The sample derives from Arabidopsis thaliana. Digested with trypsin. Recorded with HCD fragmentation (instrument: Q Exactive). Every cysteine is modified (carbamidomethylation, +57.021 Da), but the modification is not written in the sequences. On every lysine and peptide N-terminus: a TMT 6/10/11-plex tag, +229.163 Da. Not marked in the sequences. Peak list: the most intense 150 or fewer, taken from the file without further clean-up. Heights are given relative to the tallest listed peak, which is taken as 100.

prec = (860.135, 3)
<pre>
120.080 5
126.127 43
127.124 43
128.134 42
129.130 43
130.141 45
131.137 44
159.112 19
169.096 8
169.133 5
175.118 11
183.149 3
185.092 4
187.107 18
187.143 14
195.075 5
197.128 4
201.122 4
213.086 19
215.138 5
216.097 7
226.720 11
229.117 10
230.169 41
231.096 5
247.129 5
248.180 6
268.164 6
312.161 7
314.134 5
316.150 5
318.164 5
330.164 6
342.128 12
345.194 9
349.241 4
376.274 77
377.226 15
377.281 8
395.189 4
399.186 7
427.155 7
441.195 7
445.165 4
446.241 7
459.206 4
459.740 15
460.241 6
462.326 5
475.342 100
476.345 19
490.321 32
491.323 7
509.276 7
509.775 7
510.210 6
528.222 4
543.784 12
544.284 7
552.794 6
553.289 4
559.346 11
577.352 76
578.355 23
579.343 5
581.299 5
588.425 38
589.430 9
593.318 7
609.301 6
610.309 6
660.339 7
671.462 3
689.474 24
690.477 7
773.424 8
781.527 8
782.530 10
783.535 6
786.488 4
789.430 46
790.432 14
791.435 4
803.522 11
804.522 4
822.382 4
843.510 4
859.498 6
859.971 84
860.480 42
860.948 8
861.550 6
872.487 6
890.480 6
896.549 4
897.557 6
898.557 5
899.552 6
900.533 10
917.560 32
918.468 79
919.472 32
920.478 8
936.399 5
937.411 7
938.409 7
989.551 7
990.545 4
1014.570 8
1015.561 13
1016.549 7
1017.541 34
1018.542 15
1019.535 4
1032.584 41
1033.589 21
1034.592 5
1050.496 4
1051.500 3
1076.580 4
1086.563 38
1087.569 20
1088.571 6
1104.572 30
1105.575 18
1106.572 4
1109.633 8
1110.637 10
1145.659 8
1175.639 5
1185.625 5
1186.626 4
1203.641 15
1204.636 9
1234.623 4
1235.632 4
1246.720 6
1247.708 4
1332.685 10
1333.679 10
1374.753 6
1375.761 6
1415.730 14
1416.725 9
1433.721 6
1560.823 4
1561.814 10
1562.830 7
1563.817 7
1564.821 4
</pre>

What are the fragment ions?
y1+ (376.274); y2+ (475.342); y3+ (588.425); y4+ (689.474); y5+ (803.522); y7+ (917.560); y8+ (1032.584); y9+ (1145.659); y10+ (1246.720); b2+ (490.321); b3+ (577.352); b5+ (789.430); b6+ (918.468); b7+ (1017.541); b8+ (1104.572); b9+ (1203.641); b10+ (1332.685); b11+ (1433.721); y4-H2O+ (671.462); y5-NH3+ (786.488); y6-NH3+ (843.510); y7-H2O+ (899.552); y7-NH3+ (900.533); y8-H2O+ (1014.570); y8-NH3+ (1015.561); b3-H2O+ (559.346); b8-H2O+ (1086.563); b9-H2O+ (1185.625); b11-H2O+ (1415.730); a1+ (349.241); a2+ (462.326); a6+ (890.480); a7+ (989.551); a8+ (1076.580); a9+ (1175.639); int VS-CO (159.112); int VS-H2O (169.096); int SP (185.092); int VS (187.107); int TI-CO (187.143); int TI-H2O (197.128); int IS (201.122); int PN(deam) (213.086); int TI (215.138); int NT (216.097); int EV (229.117); int ET (231.096); int EVS (316.150); int VET (330.164); int PN(deam)E (342.128); int PN(deam)EV (441.195); int ETID (459.206); int PN(deam)EVS (528.222); immonium F (120.080); intact tag (230.169); reporter (126.127); reporter (127.124); reporter (128.134); reporter (129.130); reporter (130.141); reporter (131.137); y1+ M+1 (377.281); y2+ M+1 (476.345); b2+ M+1 (491.323); b3+ M+1 (578.355); y3+ M+1 (589.430); y4+ M+1 (690.477); b5+ M+1 (790.432); b5+ M+2 (791.435); y5+ M+1 (804.522); b6+ M+1 (919.472); b6+ M+2 (920.478); a7+ M+1 (990.545); y8-NH3+ M+1 (1016.549); b7+ M+1 (1018.542); b7+ M+2 (1019.535); y8+ M+1 (1033.589); y8+ M+2 (1034.592); b8-H2O+ M+1 (1087.569); b8-H2O+ M+2 (1088.571); b8+ M+1 (1105.575); b8+ M+2 (1106.572); b9-H2O+ M+1 (1186.626); b9+ M+1 (1204.636); y10+ M+1 (1247.708); b10+ M+1 (1333.679); b11-H2O+ M+1 (1416.725)

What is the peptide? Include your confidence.
1) FISPN(deam)EVSVETIDGGNTIVK | 0.98

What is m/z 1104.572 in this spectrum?
The ion observed at m/z 1104.572 is b8+. It represents the first 8 residues (FISPNEVS), charge 1+.

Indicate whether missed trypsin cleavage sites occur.
Zero missed sites.

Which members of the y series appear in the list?
y1, y2, y3, y4, y5, y7, y8, y9 and y10.

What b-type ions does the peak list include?
b2, b3, b5, b6, b7, b8, b9, b10 and b11.